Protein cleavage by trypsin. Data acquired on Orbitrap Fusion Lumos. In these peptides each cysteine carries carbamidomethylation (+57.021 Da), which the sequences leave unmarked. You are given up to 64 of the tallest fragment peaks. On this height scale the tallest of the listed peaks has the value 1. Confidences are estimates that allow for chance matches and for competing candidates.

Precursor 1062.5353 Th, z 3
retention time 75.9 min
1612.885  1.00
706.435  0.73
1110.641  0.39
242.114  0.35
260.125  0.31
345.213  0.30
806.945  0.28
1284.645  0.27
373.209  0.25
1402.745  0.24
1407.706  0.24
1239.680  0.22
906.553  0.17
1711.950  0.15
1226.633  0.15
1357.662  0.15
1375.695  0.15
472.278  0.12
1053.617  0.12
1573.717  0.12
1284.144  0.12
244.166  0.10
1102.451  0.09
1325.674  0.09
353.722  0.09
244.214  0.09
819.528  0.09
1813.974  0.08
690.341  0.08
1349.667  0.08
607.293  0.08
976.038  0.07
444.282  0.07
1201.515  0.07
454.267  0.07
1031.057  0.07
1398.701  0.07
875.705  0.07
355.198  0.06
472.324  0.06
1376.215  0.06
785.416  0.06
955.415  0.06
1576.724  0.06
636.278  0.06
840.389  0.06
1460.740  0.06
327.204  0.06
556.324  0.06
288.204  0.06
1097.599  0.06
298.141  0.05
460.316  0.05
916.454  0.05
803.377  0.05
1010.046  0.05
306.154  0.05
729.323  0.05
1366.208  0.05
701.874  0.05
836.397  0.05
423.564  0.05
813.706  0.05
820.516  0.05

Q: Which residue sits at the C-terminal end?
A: R, arginine.

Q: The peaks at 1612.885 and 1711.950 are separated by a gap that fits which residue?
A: The gap comes to 99.065. The residue that fits is valine (V), residue mass 99.068.

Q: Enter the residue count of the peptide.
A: 30 residues in total.

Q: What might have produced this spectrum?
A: TTGIVM[Oxidation]DSGDGVSHTVPIYEGFSLPHAILR [near certain, 99%]

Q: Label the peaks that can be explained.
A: 1612.89 -> y14; 706.44 -> y6; 1110.64 -> y10; 242.11 -> b3-H2O; 260.13 -> b3; 345.21 -> y6-NH3²⁺; 806.95 -> y14²⁺; 1284.65 -> y24²⁺ 13C; 373.21 -> b4; 1402.75 -> y12; 1239.68 -> y11; 906.55 -> y8; 1711.95 -> y15; 1226.63 -> y23²⁺; 472.28 -> b5; 1053.62 -> y9; 1573.72 -> b16; 1284.14 -> y24²⁺; 353.72 -> y6²⁺; 819.53 -> y7; 444.28 -> a5; 454.27 -> b5-H2O; 1398.70 -> y26-NH3²⁺; 355.20 -> b4-H2O; 472.32 -> y4; 288.20 -> y2; 1010.05 -> y18-H2O²⁺; 306.15 -> internal PHA; 701.87 -> y12²⁺